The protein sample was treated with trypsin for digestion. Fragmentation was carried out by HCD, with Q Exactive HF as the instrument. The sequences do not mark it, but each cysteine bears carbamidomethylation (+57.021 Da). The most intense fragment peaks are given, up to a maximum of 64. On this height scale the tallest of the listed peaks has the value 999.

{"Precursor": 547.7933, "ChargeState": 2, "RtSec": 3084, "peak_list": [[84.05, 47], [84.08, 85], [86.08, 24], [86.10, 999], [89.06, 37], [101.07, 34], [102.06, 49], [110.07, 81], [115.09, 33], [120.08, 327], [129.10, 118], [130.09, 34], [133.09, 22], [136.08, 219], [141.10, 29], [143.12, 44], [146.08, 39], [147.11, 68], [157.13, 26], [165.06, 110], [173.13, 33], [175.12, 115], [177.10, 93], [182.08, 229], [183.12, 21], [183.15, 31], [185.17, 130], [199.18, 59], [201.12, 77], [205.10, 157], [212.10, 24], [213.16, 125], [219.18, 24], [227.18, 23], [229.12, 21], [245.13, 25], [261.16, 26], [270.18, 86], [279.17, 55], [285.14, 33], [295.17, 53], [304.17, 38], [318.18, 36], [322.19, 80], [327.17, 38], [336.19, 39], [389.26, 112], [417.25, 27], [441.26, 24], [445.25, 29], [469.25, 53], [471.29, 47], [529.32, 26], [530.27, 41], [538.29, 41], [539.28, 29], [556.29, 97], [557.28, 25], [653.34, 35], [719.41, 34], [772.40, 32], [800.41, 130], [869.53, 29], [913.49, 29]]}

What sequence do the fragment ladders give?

Taking the precursor at m/z 547.7933 with its charge of 2+, we get a neutral mass of 1093.572 Da.

We read the y series from the C-terminus, starting from water plus a proton (19.018):
y1 182.08: +163.06 = Y
y2 295.17: +113.09 = L/I
y4 539.28: +244.11 = maybe F + P, or L/I + M; order not shown
MH+ minus the last y ion: 555.30 = an unread stretch

b series, N-terminal end first, starting from the mass of a proton (1.007):
b 322.19: +321.18 = an unread stretch
b 469.25: +147.06 = F
b 556.29: +87.04 = S
b 653.34: +97.05 = P
b 800.41: +147.07 = F
b 913.49: +113.08 = L/I
Delta mass, final b ion to full peptide (MH+ minus water): 163.08 = Y

Partial sequence: (321.18 Da)FSPFLY. Each L may be isoleucine.

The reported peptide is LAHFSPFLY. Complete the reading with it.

LAH weighs 321.180, for the gap of 321.18.
Whole peptide: calculated 1093.560 Da, measured 1093.572.

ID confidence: high, 99%
Fragment matches: immonium L/I (86.10), immonium H (110.07), immonium F (120.08), immonium Y (136.08), a2 (157.13), y1 (182.08), internal PF (245.13), internal FL (261.16), internal HF (285.14), y2 (295.17), b3 (322.19), b6²⁺ (327.17), a4 (441.26), b4 (469.25), b5-H2O (538.29), y4 (539.28), b5 (556.29), b6 (653.34), b7 (800.41), b8 (913.49)